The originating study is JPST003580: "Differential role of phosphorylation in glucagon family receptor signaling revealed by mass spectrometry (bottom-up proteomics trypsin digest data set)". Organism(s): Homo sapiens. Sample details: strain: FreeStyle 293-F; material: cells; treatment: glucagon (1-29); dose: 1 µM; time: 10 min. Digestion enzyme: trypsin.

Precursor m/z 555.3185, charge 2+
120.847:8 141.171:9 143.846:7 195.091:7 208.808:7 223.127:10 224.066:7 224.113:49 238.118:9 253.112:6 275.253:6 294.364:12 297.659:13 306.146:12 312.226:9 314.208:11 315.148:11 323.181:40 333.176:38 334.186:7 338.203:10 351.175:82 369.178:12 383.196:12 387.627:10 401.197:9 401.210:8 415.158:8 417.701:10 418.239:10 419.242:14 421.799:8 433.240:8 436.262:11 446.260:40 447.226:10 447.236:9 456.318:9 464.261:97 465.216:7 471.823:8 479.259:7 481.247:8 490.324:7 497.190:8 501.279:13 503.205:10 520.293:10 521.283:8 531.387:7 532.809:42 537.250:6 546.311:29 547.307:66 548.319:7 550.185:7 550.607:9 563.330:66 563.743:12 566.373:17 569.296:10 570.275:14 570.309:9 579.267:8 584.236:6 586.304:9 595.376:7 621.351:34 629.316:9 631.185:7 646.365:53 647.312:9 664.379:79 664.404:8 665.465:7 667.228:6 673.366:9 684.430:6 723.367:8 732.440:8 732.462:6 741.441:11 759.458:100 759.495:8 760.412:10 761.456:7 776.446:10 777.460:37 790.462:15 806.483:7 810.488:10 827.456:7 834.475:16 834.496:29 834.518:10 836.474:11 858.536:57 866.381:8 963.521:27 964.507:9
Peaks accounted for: int(LTV) at 314.208, a4 at 323.181, y2 at 333.176, b4 at 351.175, a5 at 436.262, y3 at 446.260, b5 at 464.261, parent-H2O++ at 546.311, b7 at 664.379, y6-H2O at 741.441, y6 at 759.458, b8 at 777.460, b9 at 963.521
ID: AAAHLTVIE[Carbamidomethyl]K (0.90)
Theoretical neutral mass: 1108.6241 Da; From protein: Titin (TTN, Q8WZ42); Precursor neutral mass: 1108.622 Da